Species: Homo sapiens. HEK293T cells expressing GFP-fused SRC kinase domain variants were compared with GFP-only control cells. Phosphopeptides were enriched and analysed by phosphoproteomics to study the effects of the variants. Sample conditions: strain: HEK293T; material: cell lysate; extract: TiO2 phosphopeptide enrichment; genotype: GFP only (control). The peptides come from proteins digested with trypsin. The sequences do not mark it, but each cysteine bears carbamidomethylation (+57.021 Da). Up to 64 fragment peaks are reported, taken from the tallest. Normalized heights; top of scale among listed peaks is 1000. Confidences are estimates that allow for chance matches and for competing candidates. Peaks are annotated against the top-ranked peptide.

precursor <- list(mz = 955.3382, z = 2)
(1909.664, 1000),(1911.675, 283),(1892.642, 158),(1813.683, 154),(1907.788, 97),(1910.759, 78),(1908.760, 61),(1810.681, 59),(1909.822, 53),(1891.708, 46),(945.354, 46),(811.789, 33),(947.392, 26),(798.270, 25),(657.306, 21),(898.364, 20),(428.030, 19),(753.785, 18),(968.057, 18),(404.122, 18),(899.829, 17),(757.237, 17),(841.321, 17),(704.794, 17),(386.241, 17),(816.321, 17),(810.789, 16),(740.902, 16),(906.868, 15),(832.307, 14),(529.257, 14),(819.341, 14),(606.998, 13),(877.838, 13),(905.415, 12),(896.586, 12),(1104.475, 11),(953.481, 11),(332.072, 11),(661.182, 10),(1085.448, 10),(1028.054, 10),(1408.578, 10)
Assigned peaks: 1909.66: p+ | 798.27: b6+ | 657.31: y5+ | 753.79: y12++ | 404.12: b3+ | 704.79: y12-H3PO4++ | 810.79: y13++ | 529.26: y4+ | 1408.58: y12-H3PO4+
Ranking: {"CENPCHAGS(ph)CQPCPR": 0.90}
Modified residues: phosphorylation on S9; Elemental formula: C69H109N26O28PS4; Calculated monoisotopic mass: 1908.6525 Da; Mass error: +4.9 ppm; Bonds covered: 5 of 14; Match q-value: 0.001; Source protein: NF-X1-type zinc finger protein NFXL1 (NFXL1, Q6ZNB6); Protein positions: 323-337; Order not fixed by the main ion series: C1-E2, P4-H6, A7-C10, P12-R15